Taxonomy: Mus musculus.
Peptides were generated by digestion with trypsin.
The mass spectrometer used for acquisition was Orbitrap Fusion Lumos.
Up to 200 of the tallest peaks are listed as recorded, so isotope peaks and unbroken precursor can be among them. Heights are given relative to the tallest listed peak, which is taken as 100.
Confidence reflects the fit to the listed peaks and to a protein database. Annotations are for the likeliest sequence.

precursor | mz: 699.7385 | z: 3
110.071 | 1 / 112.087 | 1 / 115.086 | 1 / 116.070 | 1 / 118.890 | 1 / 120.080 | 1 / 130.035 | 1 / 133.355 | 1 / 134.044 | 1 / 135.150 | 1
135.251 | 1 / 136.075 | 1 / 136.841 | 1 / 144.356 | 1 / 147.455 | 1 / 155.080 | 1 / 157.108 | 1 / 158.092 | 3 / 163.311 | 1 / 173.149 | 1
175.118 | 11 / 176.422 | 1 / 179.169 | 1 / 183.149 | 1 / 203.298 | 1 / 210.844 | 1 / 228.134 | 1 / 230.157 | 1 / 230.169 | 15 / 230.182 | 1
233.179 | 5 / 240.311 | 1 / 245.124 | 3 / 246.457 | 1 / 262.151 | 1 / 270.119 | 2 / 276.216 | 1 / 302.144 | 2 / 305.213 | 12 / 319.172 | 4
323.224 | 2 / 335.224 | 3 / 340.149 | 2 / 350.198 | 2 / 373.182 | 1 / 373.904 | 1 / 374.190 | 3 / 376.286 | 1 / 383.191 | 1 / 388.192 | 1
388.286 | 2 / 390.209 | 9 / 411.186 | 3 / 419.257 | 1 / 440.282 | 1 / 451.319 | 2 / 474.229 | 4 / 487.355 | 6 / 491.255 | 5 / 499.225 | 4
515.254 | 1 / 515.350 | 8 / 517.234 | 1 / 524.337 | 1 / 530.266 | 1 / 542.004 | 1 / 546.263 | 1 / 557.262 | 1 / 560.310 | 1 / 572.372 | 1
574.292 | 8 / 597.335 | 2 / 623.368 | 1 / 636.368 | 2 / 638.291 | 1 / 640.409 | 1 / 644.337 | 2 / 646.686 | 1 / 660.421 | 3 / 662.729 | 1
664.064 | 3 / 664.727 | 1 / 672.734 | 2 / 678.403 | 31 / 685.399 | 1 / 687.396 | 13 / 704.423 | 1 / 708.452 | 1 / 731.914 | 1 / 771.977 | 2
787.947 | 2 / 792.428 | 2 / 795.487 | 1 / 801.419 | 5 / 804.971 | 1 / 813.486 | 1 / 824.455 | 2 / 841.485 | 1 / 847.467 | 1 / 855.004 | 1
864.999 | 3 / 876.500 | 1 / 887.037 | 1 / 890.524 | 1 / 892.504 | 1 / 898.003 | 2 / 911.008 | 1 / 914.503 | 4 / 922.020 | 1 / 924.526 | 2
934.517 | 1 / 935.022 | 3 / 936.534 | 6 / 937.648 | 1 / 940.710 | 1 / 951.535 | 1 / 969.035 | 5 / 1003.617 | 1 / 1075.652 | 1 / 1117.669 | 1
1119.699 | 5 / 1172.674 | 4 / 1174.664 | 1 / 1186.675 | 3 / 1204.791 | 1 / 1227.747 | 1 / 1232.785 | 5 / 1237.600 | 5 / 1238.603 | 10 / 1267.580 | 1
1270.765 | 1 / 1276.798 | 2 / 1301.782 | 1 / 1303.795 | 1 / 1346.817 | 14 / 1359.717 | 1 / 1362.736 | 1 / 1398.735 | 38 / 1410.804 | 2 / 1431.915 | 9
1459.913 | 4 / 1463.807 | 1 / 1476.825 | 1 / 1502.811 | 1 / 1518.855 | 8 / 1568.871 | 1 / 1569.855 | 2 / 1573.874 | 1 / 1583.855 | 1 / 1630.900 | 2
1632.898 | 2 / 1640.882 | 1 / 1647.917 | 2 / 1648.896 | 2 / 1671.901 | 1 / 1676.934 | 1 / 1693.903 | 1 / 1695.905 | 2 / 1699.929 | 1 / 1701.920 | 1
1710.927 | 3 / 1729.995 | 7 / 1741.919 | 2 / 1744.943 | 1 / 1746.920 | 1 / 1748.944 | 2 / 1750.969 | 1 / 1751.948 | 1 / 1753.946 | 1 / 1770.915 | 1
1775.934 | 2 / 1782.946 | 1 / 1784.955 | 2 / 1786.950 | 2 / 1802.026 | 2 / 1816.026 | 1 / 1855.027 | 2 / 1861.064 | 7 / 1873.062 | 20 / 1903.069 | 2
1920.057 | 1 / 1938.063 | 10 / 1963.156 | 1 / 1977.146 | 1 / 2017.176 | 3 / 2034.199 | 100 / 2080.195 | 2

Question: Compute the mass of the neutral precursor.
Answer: Computed: 2096.194 Da. Method: (m/z − 1.00728) × 3.

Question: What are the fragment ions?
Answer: 175.118 [y_1], 262.151 [y_2], 319.172 [y_3], 390.209 [y_4], 491.255 [y_5], 638.291 [y_6], 1410.804 [y_10], 515.350 [b_2], 572.372 [b_3], 687.396 [b_4], 1119.699 [b_5], 1232.785 [b_6], 1346.817 [b_7], 1459.913 [b_8], 157.108 [y_1-H2O], 158.092 [y_1-NH3], 245.124 [y_2-NH3], 302.144 [y_3-NH3], 373.182 [y_4-NH3], 474.229 [y_5-NH3], 574.292 [y_6-CH4SO], 801.419 [y_8-CH4SO], 914.503 [y_9-CH4SO], 1518.855 [y_12-CH4SO], 487.355 [a_2], 1204.791 [a_6], 1431.915 [a_8], 678.403 [prec-CH4SO^3], 112.087 [immonium R-NH3], 305.213 [whole tag], 135.150 [tag reporter]

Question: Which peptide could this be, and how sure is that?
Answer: (+304.21)-PIGDK(+304.21)LNIM(+15.99)TAGSR
P(correct): 0.99

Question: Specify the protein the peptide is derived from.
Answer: Catalase (Cat, P24270), residues 34 to 47.